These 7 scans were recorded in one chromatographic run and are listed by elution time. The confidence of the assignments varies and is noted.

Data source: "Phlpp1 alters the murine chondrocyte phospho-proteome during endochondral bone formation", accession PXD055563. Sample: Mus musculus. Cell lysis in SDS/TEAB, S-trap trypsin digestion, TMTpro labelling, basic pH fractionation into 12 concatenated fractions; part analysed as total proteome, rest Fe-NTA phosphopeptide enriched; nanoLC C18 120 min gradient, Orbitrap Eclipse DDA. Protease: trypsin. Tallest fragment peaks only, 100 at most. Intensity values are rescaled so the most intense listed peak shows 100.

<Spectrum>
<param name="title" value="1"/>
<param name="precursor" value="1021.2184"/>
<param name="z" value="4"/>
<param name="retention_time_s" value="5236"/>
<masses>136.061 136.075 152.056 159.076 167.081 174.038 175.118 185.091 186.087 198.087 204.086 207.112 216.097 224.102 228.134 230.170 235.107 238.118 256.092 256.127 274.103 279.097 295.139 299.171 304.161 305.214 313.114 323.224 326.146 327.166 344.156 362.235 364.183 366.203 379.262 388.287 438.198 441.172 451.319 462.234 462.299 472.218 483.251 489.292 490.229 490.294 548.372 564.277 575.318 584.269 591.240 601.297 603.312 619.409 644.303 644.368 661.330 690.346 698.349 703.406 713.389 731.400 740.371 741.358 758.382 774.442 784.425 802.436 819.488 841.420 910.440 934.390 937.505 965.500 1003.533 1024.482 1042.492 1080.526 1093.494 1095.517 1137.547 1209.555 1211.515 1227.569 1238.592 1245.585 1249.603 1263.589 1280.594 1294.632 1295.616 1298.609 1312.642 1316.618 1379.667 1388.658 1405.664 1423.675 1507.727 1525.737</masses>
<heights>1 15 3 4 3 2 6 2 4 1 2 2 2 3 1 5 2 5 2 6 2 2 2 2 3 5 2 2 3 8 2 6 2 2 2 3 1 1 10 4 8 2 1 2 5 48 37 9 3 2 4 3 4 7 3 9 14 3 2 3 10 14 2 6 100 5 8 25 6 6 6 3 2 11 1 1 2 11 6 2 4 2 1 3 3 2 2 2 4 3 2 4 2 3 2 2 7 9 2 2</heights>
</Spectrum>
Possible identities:
#1 [TMTpro]-GQPGSAYDGTGQPSAAYLSMSQGAVANANST[Phospho]PPPYER | highly likely
#2 [TMTpro]-GQPGSAYDGTGQPSAAYLSMSQGAVANANS[Phospho]TPPPYER | less likely
PTMs: a TMTpro tag on the N-terminus and phosphorylation on T31; Molecular formula: C165[13C]7H263N46[15N]2O63PS; Calculated monoisotopic mass: 4080.8485 Da; Matched intensity: 73%; Order not fixed by the main ion series: P3-G4, P13-N27, A28-T31, P34-Y35
Peak identities (best match):
| m/z | ion |
|---|---|
| 136.08 | Y immonium |
| 159.08 | int SA |
| 167.08 | int PS-H2O |
| 175.12 | y1 |
| 185.09 | int PS |
| 186.09 | int GQ |
| 198.09 | int SQ-H2O |
| 207.11 | int AY-CO |
| 216.10 | int SQ |
| 228.13 | int GAV |
| 235.11 | int AY |
| 238.12 | int PSA-H2O |
| 256.09 | int DGT-H2O |
| 256.13 | int PSA |
| 274.10 | int DGT |
| 279.10 | int YD |
| 299.17 | int GAVA |
| 304.16 | y2 |
| 305.21 | intact tag |
| 327.17 | int PSAA |
| 344.16 | int GTGQ |
| 362.24 | b1 |
| 462.30 | a2 |
| 490.23 | int PSAAY |
| 490.29 | b2 |
| 564.28 | y4 |
| 584.27 | int PPPYE |
| 591.24 | int PGSAYD |
| 603.31 | int PSAAYL |
| 644.30 | y5-NH3 |
| 644.37 | b4 |
| 661.33 | y5 |
| 703.41 | a5 |
| 713.39 | b5-H2O |
| 731.40 | b5 |
| 740.37 | y6-H2O |
| 741.36 | y6-NH3 |
| 758.38 | y6 |
| 774.44 | a6 |
| 784.43 | b6-H2O |
| 802.44 | b6 |
| 841.42 | y7-H3PO4 |
| 937.51 | a7 |
| 965.50 | b7 |
| 1042.49 | y9-H3PO4 |
| 1080.53 | b8 |
| 1137.55 | b9 |
| 1211.52 | y10 |
| 1227.57 | y11-H3PO4 |
| 1238.59 | b10 |
| 1295.62 | b11 |
| 1298.61 | y12-H3PO4 |
| 1405.66 | b12-H2O |
| 1423.68 | b12 |
| 1525.74 | y15-H3PO4 |

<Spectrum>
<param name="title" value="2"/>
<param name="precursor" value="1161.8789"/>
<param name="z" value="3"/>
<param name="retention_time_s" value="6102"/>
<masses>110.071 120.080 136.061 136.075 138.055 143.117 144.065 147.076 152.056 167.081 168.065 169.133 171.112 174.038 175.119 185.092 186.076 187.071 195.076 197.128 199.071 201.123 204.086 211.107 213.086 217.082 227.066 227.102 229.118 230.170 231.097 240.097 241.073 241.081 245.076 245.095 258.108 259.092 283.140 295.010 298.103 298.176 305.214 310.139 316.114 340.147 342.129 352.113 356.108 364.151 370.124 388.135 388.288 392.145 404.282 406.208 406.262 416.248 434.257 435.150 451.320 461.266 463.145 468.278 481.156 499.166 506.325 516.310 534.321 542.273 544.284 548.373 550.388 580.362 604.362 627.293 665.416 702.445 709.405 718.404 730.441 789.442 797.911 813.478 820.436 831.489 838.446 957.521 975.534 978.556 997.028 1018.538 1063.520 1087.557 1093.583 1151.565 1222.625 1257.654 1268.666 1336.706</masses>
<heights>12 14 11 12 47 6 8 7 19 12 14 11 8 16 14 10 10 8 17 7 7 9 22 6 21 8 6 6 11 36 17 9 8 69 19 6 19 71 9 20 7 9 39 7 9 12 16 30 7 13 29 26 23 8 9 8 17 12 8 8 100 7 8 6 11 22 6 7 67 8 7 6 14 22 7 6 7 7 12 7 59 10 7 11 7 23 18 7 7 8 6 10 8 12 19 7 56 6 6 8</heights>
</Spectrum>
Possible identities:
#1 [TMTpro]-TQPVTFDEIQEVEEEGVS[Phospho]PM[Oxidation]EEEK[TMTpro] | almost certain
PTMs: a TMTpro tag on the N-terminus, phosphorylation on S18, oxidation on M20 and a TMTpro tag on K24; Molecular formula: C134[13C]14H234N29[15N]4O58PS; Calculated monoisotopic mass: 3482.6185 Da; Matched intensity: 39%; Order not fixed by the main ion series: P3-V4, I9-M20
Peak identities:
| m/z | ion |
|---|---|
| 120.08 | F immonium |
| 298.10 | int EEG-H2O |
| 298.18 | int PVT |
| 305.21 | intact tag |
| 316.11 | int EEG |
| 364.15 | int TFD |
| 370.12 | int EEE-H2O |
| 388.14 | int EEE |
| 392.15 | int FDE |
| 406.26 | b1 |
| 451.32 | y1 |
| 506.33 | a2 |
| 516.31 | b2-H2O |
| 534.32 | b2 |
| 580.36 | y2 |
| 702.45 | a4 |
| 709.41 | y3 |
| 730.44 | b4 |
| 813.48 | b5-H2O |
| 820.44 | y4-H2O |
| 831.49 | b5 |
| 838.45 | y4 |
| 978.56 | b6 |
| 1018.54 | y6-CH4SO |
| 1093.58 | b7 |
| 1151.57 | y7-H3PO4 |
| 1222.63 | b8 |

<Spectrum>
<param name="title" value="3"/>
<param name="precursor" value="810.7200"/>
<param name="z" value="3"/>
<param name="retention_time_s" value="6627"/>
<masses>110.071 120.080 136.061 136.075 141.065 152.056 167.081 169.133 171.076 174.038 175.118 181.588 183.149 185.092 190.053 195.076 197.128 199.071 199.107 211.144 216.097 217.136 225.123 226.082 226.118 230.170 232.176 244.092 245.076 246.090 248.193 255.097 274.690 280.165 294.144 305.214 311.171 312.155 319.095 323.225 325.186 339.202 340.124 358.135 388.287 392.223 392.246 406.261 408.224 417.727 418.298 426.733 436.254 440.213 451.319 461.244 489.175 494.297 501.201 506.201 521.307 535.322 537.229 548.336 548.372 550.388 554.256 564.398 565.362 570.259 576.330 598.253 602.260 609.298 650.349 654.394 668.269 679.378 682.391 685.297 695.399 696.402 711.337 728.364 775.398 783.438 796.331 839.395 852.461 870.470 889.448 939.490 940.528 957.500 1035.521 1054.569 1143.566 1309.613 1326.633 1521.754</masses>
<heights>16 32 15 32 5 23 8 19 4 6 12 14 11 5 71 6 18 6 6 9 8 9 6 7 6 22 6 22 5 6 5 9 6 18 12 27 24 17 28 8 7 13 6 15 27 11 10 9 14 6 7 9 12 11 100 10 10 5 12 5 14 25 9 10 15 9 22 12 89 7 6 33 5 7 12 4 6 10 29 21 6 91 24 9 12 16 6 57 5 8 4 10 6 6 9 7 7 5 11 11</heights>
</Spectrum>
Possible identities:
#1 [Acetyl]-M[Oxidation]ELS[Phospho]PLQPVNENMLMNK[TMTpro] | almost certain
PTMs: acetylation on the N-terminus, oxidation on M1, phosphorylation on S4 and a TMTpro tag on K17; Molecular formula: C94[13C]7H170N23[15N]2O35PS3; Calculated monoisotopic mass: 2429.1366 Da; Matched intensity: 50%; Order not fixed by the main ion series: L3-E11, M13-L14
Peak identities:
| m/z | ion |
|---|---|
| 190.05 | b1 |
| 255.10 | b2-CH4SO |
| 305.21 | intact tag |
| 311.17 | int PVN |
| 319.10 | b2 |
| 325.19 | int QPV |
| 339.20 | int PLQ |
| 340.12 | int NEN-H2O |
| 358.14 | int NEN |
| 436.25 | int PLQP |
| 440.21 | int PVNE |
| 451.32 | y1 |
| 489.18 | int NENM |
| 501.20 | b4-H3PO4 |
| 506.20 | int S[Phospho]PLQ |
| 535.32 | int PLQPV |
| 548.34 | y2-NH3 |
| 554.26 | int PVNEN |
| 565.36 | y2 |
| 598.25 | b5-H3PO4 |
| 679.38 | y3-NH3 |
| 685.30 | int PVNENM |
| 696.40 | y3 |
| 711.34 | b6-H3PO4 |
| 839.40 | b7-H3PO4 |
| 940.53 | y5 |
| 1035.52 | b9-H3PO4 |
| 1054.57 | y6 |

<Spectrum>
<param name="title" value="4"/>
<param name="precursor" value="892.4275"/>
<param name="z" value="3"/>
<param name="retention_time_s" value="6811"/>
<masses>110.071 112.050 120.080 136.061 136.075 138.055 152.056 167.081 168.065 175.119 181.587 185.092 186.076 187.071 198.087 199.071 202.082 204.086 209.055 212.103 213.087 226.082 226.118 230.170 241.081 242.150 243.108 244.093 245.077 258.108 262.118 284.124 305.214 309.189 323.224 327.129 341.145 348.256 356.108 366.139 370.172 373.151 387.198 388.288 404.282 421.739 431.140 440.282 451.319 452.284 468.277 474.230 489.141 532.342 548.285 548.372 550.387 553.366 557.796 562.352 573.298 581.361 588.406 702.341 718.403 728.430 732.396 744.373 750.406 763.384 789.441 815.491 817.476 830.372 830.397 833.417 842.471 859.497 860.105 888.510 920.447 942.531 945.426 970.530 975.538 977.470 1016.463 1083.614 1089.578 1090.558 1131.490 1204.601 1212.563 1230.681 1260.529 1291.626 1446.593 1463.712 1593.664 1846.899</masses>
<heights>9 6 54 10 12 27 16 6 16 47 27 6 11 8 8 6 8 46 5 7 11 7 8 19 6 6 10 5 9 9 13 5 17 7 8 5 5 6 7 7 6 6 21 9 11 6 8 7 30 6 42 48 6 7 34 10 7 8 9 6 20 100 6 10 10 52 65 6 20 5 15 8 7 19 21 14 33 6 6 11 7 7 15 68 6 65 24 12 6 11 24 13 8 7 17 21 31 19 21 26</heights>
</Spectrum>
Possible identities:
#1 [TMTpro]-RSS[Phospho]DPLGDTASNLGSAVDELMR | about even
#2 [TMTpro]-RS[Phospho]SDPLGDTASNLGSAVDELMR | about even
Peak identities (best match):
| m/z | ion |
|---|---|
| 175.12 | y1 |
| 305.21 | intact tag |
| 309.19 | b3-H3PO4++ |
| 548.29 | y4 |
| 557.80 | b8-H3PO4++ |
| 732.40 | b4-H3PO4 |
| 744.37 | y6-H2O |
| 830.37 | b4 |
| 833.42 | y7 |
| 920.45 | y8 |
| 942.53 | b6-H3PO4 |
| 977.47 | y9 |
| 1090.56 | y10 |
| 1204.60 | y11 |
| 1212.56 | b8 |
| 1291.63 | y12 |
| 1463.71 | y14 |

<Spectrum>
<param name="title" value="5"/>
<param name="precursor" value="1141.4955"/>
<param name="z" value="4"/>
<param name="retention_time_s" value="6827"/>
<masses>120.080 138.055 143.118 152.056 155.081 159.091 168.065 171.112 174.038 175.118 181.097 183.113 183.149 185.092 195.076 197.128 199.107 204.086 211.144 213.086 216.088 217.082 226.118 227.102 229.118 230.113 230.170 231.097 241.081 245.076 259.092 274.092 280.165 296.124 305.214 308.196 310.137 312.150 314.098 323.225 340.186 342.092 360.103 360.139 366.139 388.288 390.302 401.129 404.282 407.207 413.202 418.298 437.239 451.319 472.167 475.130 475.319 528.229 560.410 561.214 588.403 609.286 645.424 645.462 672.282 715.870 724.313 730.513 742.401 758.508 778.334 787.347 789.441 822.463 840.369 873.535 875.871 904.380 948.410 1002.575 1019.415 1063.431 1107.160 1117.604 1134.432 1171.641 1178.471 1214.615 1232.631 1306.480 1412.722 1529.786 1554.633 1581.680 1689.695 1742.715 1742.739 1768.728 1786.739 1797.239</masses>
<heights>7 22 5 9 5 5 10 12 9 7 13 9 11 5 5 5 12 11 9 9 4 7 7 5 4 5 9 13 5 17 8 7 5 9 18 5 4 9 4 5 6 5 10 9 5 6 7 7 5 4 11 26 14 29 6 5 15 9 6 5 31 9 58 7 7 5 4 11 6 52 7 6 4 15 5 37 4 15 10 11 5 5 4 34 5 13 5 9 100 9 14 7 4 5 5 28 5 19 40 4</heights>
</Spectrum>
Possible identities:
#1 [TMTpro]-LGLGIDEDDPTVDDTSAAVTEEMPPLEGDDDTS[Phospho]RMEEVD | more likely than not
#2 [TMTpro]-LGLGIDEDDPTVDDTSAAVTEEMPPLEGDDDT[Phospho]SRMEEVD | less likely
Peak identities (best match):
| m/z | ion |
|---|---|
| 143.12 | int GL-CO |
| 171.11 | int GL |
| 181.10 | int PT-H2O |
| 183.15 | int PL-CO |
| 185.09 | int DP-CO |
| 199.11 | int PT |
| 211.14 | int PL |
| 213.09 | int DP |
| 217.08 | int DT |
| 229.12 | int ID |
| 230.11 | int SAA |
| 231.10 | int TE |
| 241.08 | int EE-H2O |
| 245.08 | int DE |
| 259.09 | int EE |
| 305.21 | intact tag |
| 308.20 | int PPL |
| 340.19 | int PLE |
| 342.09 | int DED-H2O |
| 360.10 | int DED |
| 360.14 | int TEE |
| 390.30 | a1 |
| 413.20 | int DPTV |
| 418.30 | b1 |
| 437.24 | int PPLE |
| 475.13 | int DEDD |
| 475.32 | b2 |
| 528.23 | int PTVDD |
| 560.41 | a3 |
| 588.40 | b3 |
| 609.29 | int PPLEGD |
| 645.42 | b4 |
| 730.51 | a5 |
| 758.51 | b5 |
| 778.33 | y6 |
| 873.54 | b6 |
| 948.41 | y8-H3PO4 |
| 1002.58 | b7 |
| 1063.43 | y9-H3PO4 |
| 1117.60 | b8 |
| 1178.47 | y10-H3PO4 |
| 1214.62 | b9-H2O |
| 1232.63 | b9 |
| 1412.72 | b11-H2O |
| 1529.79 | b12 |
| 1689.70 | y15-H3PO4 |
| 1786.74 | y16-H3PO4 |

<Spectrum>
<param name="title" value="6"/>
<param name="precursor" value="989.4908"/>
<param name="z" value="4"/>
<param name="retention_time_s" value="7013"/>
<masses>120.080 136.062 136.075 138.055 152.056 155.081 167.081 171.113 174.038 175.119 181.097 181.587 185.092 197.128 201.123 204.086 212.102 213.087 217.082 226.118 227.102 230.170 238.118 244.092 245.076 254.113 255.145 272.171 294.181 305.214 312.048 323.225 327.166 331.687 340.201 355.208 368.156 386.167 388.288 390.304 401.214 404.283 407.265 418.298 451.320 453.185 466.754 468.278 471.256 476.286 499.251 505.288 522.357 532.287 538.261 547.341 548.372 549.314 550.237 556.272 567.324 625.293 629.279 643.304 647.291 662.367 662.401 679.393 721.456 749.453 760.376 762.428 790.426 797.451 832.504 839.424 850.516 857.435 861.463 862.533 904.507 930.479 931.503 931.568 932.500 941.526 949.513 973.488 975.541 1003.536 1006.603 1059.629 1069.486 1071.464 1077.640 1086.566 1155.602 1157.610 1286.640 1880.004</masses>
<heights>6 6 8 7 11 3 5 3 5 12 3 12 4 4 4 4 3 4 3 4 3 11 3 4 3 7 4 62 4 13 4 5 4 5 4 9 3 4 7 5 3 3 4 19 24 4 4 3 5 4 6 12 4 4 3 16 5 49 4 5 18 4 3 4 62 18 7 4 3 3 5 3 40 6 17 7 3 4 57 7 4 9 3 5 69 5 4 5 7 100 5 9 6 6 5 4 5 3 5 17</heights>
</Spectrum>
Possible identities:
#1 [TMTpro]-LEDQAAAPSSGGLGSLT[Phospho]PSAAGSTSSLAGVGLLPPT[Phospho]PR | less likely
#2 [TMTpro]-LEDQAAAPS[Phospho]SGGLGSLTPSAAGSTSSLAGVGLLPPT[Phospho]PR | less likely
#3 [TMTpro]-LEDQAAAPSS[Phospho]GGLGSLTPSAAGSTSSLAGVGLLPPT[Phospho]PR | less likely
#4 [TMTpro]-LEDQAAAPSSGGLGSLTPSAAGSTSS[Phospho]LAGVGLLPPT[Phospho]PR | less likely
Peak identities (best match):
| m/z | ion |
|---|---|
| 167.08 | int PS-H2O |
| 171.11 | int GL |
| 175.12 | y1 |
| 185.09 | int PS |
| 201.12 | int SL |
| 217.08 | int ED-CO |
| 244.09 | int DQ |
| 245.08 | int ED |
| 255.15 | y2-NH3 |
| 272.17 | y2 |
| 305.21 | intact tag |
| 327.17 | int AAPS |
| 355.21 | y3-H3PO4 |
| 386.17 | int DQAA |
| 390.30 | a1 |
| 418.30 | b1 |
| 453.19 | y3 |
| 499.25 | int PSSGGL |
| 547.34 | b2 |
| 549.31 | y5-H3PO4 |
| 550.24 | y4 |
| 629.28 | y5-H2O |
| 647.29 | y5 |
| 662.37 | b3 |
| 662.40 | y6-H3PO4 |
| 760.38 | y6 |
| 762.43 | a4 |
| 790.43 | b4 |
| 832.50 | y8-H3PO4 |
| 861.46 | b5 |
| 904.51 | a6 |
| 930.48 | y8 |
| 931.57 | y9-H3PO4 |
| 932.50 | b6 |
| 975.54 | a7 |
| 1003.54 | b7 |
| 1059.63 | y11-H3PO4 |
| 1086.57 | y10 |
| 1157.61 | y11 |

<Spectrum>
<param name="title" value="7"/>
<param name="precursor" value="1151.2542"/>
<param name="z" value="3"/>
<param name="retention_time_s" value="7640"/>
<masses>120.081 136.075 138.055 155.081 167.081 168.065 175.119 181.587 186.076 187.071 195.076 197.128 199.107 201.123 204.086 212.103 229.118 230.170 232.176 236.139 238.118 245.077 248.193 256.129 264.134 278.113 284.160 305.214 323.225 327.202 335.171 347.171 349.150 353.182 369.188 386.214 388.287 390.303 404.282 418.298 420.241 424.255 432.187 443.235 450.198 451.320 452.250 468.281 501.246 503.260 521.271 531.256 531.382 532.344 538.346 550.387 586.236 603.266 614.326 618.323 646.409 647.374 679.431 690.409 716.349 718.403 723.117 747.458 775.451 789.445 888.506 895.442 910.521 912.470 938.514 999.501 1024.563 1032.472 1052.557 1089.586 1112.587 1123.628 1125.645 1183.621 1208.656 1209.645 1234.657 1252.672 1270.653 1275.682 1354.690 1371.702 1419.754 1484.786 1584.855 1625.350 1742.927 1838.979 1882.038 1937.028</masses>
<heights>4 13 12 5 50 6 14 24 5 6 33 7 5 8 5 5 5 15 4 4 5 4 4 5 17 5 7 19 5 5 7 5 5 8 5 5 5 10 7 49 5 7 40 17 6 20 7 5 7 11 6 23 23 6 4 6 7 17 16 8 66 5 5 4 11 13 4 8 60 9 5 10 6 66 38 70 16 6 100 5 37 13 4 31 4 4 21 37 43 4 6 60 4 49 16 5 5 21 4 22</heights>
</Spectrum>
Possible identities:
#1 [TMTpro]-LLDEYNVTPS[Phospho]PPGTVLTSALSPVLC[Carbamidomethyl]GPNR | highly likely
PTMs: a TMTpro tag on the N-terminus, phosphorylation on S10 and carbamidomethylation on C25; Molecular formula: C143[13C]7H245N36[15N]2O50PS; Calculated monoisotopic mass: 3450.7431 Da; Matched intensity: 65%; Order not fixed by the main ion series: V7-T8, P9-P11, P12-V15, P22-V23, P27-N28
Peak identities:
| m/z | ion |
|---|---|
| 136.08 | Y immonium |
| 155.08 | int PG |
| 175.12 | y1 |
| 197.13 | int PV |
| 199.11 | int TP |
| 201.12 | int VT |
| 212.10 | int PN |
| 229.12 | int LD |
| 238.12 | int PGT-H2O |
| 245.08 | int DE |
| 256.13 | int PGT |
| 278.11 | int YN |
| 284.16 | int SPV |
| 305.21 | intact tag |
| 353.18 | int PPGT |
| 369.19 | y3-NH3 |
| 386.21 | y3 |
| 390.30 | a1 |
| 418.30 | b1 |
| 443.24 | y4 |
| 452.25 | int PPGTV |
| 468.28 | int PGTVL |
| 531.38 | b2 |
| 586.24 | y5-NH3 |
| 603.27 | y5 |
| 646.41 | b3 |
| 716.35 | y6 |
| 747.46 | a4 |
| 775.45 | b4 |
| 895.44 | y8-NH3 |
| 910.52 | a5 |
| 912.47 | y8 |
| 938.51 | b5 |
| 999.50 | y9 |
| 1024.56 | a6 |
| 1052.56 | b6 |
| 1112.59 | y10 |
| 1183.62 | y11 |
| 1234.66 | b8-H2O |
| 1252.67 | b8 |
| 1270.65 | y12 |
| 1371.70 | y13 |
| 1484.79 | y14 |
| 1838.98 | y18 |